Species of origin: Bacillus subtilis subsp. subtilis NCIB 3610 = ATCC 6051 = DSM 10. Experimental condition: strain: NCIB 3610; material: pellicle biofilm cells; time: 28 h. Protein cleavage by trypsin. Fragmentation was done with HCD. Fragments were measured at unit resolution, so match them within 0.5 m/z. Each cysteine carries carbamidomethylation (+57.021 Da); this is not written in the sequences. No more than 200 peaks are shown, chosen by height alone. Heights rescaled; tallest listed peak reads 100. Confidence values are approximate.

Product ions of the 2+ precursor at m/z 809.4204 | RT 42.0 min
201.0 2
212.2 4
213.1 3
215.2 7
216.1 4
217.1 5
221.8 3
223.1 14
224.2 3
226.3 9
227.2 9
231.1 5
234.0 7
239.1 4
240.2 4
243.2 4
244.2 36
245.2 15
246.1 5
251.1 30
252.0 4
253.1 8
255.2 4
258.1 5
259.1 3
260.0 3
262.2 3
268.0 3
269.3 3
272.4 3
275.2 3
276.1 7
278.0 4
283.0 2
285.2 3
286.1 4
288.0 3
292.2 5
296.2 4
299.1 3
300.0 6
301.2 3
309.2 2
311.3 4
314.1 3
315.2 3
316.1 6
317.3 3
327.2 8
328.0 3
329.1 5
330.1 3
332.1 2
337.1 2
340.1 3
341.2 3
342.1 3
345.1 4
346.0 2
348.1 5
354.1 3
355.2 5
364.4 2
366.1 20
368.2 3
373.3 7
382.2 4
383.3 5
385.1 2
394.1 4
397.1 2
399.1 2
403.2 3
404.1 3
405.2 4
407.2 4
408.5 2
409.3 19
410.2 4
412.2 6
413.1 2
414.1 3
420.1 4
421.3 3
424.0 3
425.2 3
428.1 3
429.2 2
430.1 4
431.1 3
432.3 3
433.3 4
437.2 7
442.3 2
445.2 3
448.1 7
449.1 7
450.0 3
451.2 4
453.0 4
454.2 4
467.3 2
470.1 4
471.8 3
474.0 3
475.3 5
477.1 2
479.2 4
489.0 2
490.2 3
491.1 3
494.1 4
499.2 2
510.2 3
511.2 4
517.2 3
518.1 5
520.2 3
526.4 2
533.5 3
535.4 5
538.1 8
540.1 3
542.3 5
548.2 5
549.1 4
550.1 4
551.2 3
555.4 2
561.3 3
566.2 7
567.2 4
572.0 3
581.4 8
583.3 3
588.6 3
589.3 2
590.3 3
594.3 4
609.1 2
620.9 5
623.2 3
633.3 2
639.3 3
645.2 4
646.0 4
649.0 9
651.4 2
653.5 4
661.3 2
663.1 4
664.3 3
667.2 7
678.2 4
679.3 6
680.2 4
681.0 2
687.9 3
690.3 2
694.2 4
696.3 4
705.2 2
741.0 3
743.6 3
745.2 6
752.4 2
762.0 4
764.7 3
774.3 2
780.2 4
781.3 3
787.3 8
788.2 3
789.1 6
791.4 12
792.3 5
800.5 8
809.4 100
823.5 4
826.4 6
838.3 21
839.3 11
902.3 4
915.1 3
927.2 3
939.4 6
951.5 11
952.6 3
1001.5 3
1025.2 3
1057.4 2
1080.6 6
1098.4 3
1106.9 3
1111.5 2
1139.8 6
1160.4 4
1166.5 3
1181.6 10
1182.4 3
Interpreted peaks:
y2 +EK	276.1
y3 +M	407.2
y4 +Q	535.4
y6 +YQ	826.4
y7 +L	939.4
b2 +LH	251.1
b3 +D	366.1
b4 +L	479.2
b5 +S	566.2
b6 +I	679.3
y4-H2O	517.2
b3-H2O	348.1
b5-H2O	548.2
b6-H2O	661.3
b7-H2O	774.3
a2	223.1
a4	451.2
precursor-H2O 2+	800.5
Assignment: LHDLSILYQQMEK (99%)
Elemental formula: C72H116N18O22S | Cleavages seen: 9 of 12 | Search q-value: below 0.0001 | Organism: Bacillus subtilis | Neutral mass: 1616.826 Da | Residues the ladder does not order: L1-H2, Y8-Q9, E12-K13